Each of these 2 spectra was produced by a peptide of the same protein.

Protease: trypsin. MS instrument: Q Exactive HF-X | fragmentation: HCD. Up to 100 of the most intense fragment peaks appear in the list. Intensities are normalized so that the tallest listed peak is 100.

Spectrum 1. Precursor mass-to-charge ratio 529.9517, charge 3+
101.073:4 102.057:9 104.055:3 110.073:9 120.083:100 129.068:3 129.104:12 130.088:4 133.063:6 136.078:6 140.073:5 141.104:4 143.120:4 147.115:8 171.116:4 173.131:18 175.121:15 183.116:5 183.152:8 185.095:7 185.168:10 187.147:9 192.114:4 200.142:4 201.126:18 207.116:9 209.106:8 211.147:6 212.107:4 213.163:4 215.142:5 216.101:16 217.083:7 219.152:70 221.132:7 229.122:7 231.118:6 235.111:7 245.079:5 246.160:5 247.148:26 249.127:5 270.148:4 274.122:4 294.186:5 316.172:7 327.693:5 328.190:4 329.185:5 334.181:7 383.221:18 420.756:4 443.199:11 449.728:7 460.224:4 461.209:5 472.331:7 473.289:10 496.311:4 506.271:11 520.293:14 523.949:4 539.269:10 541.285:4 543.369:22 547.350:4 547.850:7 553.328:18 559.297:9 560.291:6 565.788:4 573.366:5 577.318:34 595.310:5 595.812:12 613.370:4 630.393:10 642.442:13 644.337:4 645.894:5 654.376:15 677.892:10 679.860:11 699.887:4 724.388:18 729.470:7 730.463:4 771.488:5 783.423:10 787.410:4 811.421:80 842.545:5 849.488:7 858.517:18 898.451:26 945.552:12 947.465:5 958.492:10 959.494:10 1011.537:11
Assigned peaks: 175.12 = y1 +R | 246.16 = y2 +A | 383.22 = y3 +H | 192.11 = y3^2 | 496.31 = y4 +I | 553.33 = y5 +G | 654.38 = y6 +T | 327.69 = y6^2 | 783.42 = y7 +E | 898.45 = y8 +D | 449.73 = y8^2 | 1011.54 = y9 +I | 506.27 = y9^2 | 679.86 = y12^2 +FTV | 212.11 = b2-18 | 460.22 = b4-18 | 461.21 = b4-17 | 559.30 = b5-18 | 787.41 = b7-18 | 101.07 = a1 | 523.95 = p-18^3 | 328.19 = int. VID | 102.06 = imm(E) | 110.07 = imm(H) | 120.08 = imm(F)
Candidate peptides:
* QTFTVIDETGIHAR	secure, 99%

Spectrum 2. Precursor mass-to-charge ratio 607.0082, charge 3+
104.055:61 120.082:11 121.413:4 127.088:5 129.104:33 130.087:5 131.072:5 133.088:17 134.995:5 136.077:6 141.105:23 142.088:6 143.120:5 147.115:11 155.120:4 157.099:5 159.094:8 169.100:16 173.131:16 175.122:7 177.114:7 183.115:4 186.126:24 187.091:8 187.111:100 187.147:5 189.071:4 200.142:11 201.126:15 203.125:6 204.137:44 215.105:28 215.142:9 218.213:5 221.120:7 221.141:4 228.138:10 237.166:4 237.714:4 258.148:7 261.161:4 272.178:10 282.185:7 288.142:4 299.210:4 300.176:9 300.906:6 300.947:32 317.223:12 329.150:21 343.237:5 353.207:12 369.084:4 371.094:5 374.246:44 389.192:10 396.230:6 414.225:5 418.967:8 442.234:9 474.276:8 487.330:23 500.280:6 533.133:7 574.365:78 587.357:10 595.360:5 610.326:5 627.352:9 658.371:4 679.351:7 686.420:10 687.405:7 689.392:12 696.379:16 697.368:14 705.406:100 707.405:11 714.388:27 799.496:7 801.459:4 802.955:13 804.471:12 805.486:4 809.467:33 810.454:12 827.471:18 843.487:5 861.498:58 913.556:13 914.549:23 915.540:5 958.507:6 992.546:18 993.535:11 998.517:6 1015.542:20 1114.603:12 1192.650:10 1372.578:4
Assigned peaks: 147.12 = y1 +K | 204.14 = y2 +G | 317.22 = y3 +I | 374.25 = y4 +G | 487.33 = y5 +L | 574.37 = y6 +S | 705.41 = y7 +M | 353.21 = y7^2 | 804.47 = y8 +V | 861.50 = y9 +G | 992.55 = y10 +M | 1192.65 = y12 +SI | 689.39 = y13^2 +K(cam) | 802.96 = y15^2 +NL | 215.11 = b2 +DV | 329.15 = b3 +N | 442.23 = b4 +L | 627.35 = b5 +K(cam) | 714.39 = b6 +S | 827.47 = b7 +I | 958.51 = b8 +M | 1015.54 = b9 +G | 1114.60 = b10 +V | 129.10 = y1-18 | 130.09 = y1-17 | 186.13 = y2-18 | 299.21 = y3-18 | 687.41 = y7-18 | 843.49 = y9-18 | 610.33 = b5-17 | 696.38 = b6-18 | 697.37 = b6-17 | 809.47 = b7-18 | 810.45 = b7-17 | 998.52 = b9-17 | 187.11 = a2 | 157.10 = int. GV | 173.13 = int. SI-28 | 183.12 = int. SI-18 | 189.07 = int. MG | 200.14 = int. NL-28 | 201.13 = int. SI | 228.14 = int. NL | 258.15 = int. SLG | 288.14 = int. MGV | 389.19 = int. SIMG | 104.06 = imm(M)
Candidate peptides:
* DVNLK(cam)SIMGVMSLGIGK	probable, 90%

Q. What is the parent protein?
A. Phosphocarrier protein HPr (ptsH, A0A1D2KKG1, Brochothrix thermosphacta).

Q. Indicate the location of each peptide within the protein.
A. QTFTVIDETGIHAR (4-17), DVNLKSIMGVMSLGIGK (41-57).

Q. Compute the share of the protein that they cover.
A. 35% (31 of 88 residues).